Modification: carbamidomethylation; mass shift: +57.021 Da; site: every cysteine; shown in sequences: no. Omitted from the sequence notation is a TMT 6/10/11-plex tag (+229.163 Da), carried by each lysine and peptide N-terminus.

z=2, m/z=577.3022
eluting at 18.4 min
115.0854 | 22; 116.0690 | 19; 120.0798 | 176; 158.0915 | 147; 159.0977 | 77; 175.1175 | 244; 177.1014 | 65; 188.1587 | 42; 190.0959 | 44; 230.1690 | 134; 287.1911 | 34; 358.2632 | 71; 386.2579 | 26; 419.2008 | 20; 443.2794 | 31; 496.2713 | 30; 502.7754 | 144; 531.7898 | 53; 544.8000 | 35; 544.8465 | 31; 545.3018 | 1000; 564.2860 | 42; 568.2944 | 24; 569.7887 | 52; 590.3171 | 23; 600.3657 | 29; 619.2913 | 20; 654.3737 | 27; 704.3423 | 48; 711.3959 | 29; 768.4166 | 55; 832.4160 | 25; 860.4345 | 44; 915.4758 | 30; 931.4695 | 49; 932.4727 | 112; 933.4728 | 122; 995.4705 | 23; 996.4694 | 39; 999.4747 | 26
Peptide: GVGM(ox)QGGFR (firm)
Mods: oxidation on M4
Elemental formula: C46[13C]4H81N14[15N]O14S
Monoisotopic mass: 1152.5913 Da
Precursor mass error: -1.2 ppm
Explained intensity: 66%
Bond coverage: 6 of 8
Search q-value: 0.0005
Protein match: PII signaling protein (GLB1, A0A1C9HJ08)
Position in protein: 108-116
What each peak is: 120.08 [F immonium], 158.09 [y1-NH3+], 175.12 [y1+], 230.17 [tag ion], 287.19 [b1+], 358.26 [a2+], 386.26 [b2+], 419.20 [y4-NH3+], 443.28 [b3+], 545.30 [p-CH4SO++], 564.29 [y5+], 568.29 [p-H2O++], 590.32 [b4+], 654.37 [b5-CH4SO+], 704.34 [y7-CH4SO+], 711.40 [b6-CH4SO+], 768.42 [b7-CH4SO+], 832.42 [b7+]

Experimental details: The sample: organism: Haematococcus pluvialis; material: extracellular vesicles from culture medium; treatment: high light (350 µmol/m2/s) and sodium acetate (45 mM) stress; extract: exosome protein extraction kit, tryptic peptides; method: TMT labelling, HPLC fractionation, LC-MS/MS. The protease used was trypsin.